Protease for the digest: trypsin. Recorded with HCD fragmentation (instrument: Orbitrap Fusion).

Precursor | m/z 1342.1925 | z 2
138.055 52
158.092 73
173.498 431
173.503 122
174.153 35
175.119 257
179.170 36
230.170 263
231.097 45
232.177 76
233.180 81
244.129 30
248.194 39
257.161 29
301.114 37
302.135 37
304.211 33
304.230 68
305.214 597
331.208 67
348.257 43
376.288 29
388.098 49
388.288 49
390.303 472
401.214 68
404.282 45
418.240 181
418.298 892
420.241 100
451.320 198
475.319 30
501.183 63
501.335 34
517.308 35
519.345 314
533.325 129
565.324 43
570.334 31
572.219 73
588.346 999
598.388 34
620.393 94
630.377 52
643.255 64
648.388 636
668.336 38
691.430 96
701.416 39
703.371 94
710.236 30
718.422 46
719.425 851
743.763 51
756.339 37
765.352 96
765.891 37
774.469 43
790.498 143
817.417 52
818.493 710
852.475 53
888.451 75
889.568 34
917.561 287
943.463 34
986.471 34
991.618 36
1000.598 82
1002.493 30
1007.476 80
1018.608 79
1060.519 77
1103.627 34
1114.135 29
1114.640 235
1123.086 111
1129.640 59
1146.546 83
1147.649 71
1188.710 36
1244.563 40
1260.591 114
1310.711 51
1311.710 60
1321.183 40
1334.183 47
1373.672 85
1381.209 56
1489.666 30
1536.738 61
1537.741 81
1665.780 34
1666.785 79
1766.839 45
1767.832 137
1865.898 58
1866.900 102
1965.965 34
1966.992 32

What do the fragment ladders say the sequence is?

The precursor at m/z 1342.1925, charge 2+, has a neutral mass of 2682.370 Da.

y series, C-terminal residue first, counted from water plus a proton (19.018):
y1 175.119: +156.101 = R
y ion 331.208: +156.089 = possibly R, or G + V
y ion 418.240: +87.032 = S
y ion 517.308: +99.068 = V
y ion 588.346: +71.038 = A
y ion 703.371: +115.025 = D
y ion 817.417: +114.046 = N
y ion 888.451: +71.034 = A
y ion 1002.493: +114.042 = N
y ion 1146.546: +144.053 = possibly G + S
y ion 1260.591: +114.045 = N
y ion 1373.672: +113.081 = L/I
y ion 1536.738: +163.066 = Y
y ion 1665.780: +129.042 = E
y ion 1766.839: +101.059 = T
y ion 1865.898: +99.059 = V
From the final y ion to the full peptide (MH+): 817.48 = a gap that this step does not resolve

We read the b series from the N-terminus, starting from a proton (1.007):
b1 418.298: +417.291 = L/I with the terminal +304.21
b2 519.345: +101.047 = T
b3 648.388: +129.043 = E
b4 719.425: +71.037 = A
b5 818.493: +99.068 = V
b6 917.561: +99.068 = V
b7 1018.608: +101.047 = T
b8 1147.649: +129.041 = E
b9 1310.711: +163.062 = Y

The steps fix [TMTpro]-LTEAVVTEYLN<gap 144.053>NANDAVS<gap 156.089>R, where a mass stands for residues that they leave open. Leu and Ile weigh the same, so both are written L.

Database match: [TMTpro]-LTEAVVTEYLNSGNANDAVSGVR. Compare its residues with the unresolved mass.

Gap 144.053 -> SG (144.053)
Gap 156.089 -> GV (156.090)
The whole peptide comes to 2682.379 Da, against 2682.370 measured.

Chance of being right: 99%
Peak identities: 175.119: y1, 331.208: y3, 418.240: y4, 517.308: y5, 588.346: y6, 703.371: y7, 817.417: y8, 888.451: y9, 1002.493: y10, 1146.546: y12, 1260.591: y13, 1373.672: y14, 1536.738: y15, 1665.780: y16, 1766.839: y17, 1865.898: y18, 418.298: b1, 519.345: b2, 648.388: b3, 719.425: b4, 818.493: b5, 917.561: b6, 1018.608: b7, 1147.649: b8, 1310.711: b9, 158.092: y1-NH3, 257.161: y2-NH3, 401.214: y4-NH3, 570.334: y6-H2O, 501.335: b2-H2O, 630.377: b3-H2O, 701.416: b4-H2O, 1000.598: b7-H2O, 1129.640: b8-H2O, 390.303: a1, 620.393: a3, 691.430: a4, 790.498: a5, 889.568: a6, 231.097: internal-TE, 244.129: internal-VSG, 301.114: internal-AND, 302.135: internal-TEA, 305.214: cleaved tag, 1311.710: b9 isotope, 1537.741: y15 isotope, 1866.900: y18 isotope